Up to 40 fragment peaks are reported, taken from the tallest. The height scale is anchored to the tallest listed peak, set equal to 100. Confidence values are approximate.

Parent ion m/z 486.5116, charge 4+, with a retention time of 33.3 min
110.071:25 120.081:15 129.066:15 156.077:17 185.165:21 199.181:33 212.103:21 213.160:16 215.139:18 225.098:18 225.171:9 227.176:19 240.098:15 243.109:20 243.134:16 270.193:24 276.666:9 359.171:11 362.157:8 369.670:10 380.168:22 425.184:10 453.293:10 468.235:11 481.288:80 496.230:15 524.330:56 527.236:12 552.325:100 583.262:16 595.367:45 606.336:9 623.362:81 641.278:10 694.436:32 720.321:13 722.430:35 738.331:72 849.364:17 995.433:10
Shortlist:
1. RIPNAAVLLEQPNFHSH (prob. 0.99)
Elemental formula: C87H135N27O24
Calculated monoisotopic mass: 1942.0173 Da
Error: -0.0 ppm
Explained intensity: 95%
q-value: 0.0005
Neutral mass: 1942.017 Da
Stretches of unproven order: R1-I2, P3-N4, E10-Q11
Annotated peaks: 110.071 Imm-H, 120.081 Imm-F, 156.077 y1, 185.165 internal VL-CO, 199.181 internal LL-CO, 212.103 internal PN, 213.160 internal VL, 215.139 internal LE-CO, 225.098 y2-H2O, 227.176 internal LL, 243.109 y2, 243.134 internal LE, 270.193 b2, 276.666 b5++, 359.171 internal PNF, 362.157 y3-H2O, 369.670 y6++, 380.168 y3, 425.184 y7-NH3++, 453.293 a4, 481.288 b4, 496.230 internal PNFH, 524.330 a5, 527.236 y4, 552.325 b5, 583.262 internal PNFHS, 595.367 a6, 606.336 b6-NH3, 623.362 b6, 641.278 y5, 694.436 a7, 720.321 y6-H2O, 722.430 b7, 738.331 y6, 849.364 y7-NH3, 995.433 y8

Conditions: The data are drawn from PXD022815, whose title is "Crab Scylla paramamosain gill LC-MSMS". Taxon: Scylla paramamosain. The protease here was trypsin. Instrument: Orbitrap Fusion Lumos; fragmentation: HCD.